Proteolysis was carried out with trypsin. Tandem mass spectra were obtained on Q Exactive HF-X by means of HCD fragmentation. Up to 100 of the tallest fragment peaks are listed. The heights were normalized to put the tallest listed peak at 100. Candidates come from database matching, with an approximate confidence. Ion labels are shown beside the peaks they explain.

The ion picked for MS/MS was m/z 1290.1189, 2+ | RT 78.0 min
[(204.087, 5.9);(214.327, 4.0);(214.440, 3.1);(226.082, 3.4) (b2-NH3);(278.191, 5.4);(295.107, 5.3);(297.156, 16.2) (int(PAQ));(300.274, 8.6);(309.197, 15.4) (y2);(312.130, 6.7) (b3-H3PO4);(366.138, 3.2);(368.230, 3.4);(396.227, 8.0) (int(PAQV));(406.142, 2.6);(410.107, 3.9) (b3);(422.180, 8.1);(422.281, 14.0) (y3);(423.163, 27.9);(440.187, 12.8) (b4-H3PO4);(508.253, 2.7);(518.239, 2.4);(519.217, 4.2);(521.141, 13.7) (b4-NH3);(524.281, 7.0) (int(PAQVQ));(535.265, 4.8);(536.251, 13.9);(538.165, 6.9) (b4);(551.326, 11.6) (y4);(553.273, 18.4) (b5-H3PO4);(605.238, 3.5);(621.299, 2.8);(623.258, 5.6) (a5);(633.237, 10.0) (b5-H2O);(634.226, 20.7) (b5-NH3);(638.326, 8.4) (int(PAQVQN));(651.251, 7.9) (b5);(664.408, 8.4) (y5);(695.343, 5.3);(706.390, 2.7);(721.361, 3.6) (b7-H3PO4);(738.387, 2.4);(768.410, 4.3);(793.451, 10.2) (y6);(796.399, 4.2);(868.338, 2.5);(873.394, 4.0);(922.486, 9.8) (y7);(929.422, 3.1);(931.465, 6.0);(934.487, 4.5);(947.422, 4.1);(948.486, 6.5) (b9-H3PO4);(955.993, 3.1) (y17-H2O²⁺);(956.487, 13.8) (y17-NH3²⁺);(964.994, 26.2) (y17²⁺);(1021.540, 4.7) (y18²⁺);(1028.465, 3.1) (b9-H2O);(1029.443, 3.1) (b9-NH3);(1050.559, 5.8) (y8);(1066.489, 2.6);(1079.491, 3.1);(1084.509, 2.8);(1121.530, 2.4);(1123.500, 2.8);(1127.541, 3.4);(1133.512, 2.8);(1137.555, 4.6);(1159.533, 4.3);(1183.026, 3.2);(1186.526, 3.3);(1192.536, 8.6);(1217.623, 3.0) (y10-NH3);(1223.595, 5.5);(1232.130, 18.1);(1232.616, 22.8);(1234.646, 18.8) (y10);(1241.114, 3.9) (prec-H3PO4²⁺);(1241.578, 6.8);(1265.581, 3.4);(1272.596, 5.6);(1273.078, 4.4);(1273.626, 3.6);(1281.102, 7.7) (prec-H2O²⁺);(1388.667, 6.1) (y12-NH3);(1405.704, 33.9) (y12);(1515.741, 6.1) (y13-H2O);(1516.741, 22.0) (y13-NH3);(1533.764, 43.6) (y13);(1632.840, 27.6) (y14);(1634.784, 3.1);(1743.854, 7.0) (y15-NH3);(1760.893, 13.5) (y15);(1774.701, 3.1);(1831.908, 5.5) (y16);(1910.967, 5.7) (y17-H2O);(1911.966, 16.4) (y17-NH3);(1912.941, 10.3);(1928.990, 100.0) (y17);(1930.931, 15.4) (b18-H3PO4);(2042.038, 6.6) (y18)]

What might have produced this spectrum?
QNS[Phospho]QLPAQVQNGPSQEELEIQR[Label:13C(6)]
Conf.: very high

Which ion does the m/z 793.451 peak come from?
That peak, m/z 793.451, is y6: the last 6 residues (ELEIQR), charge 1+.

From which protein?
Protein enabled homolog (ENAH, Q8N8S7), residues 123 to 144.

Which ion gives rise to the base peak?
Identity of m/z 1928.990: y17 - the last 17 residues (PAQVQNGPSQEELEIQR), charge 1+.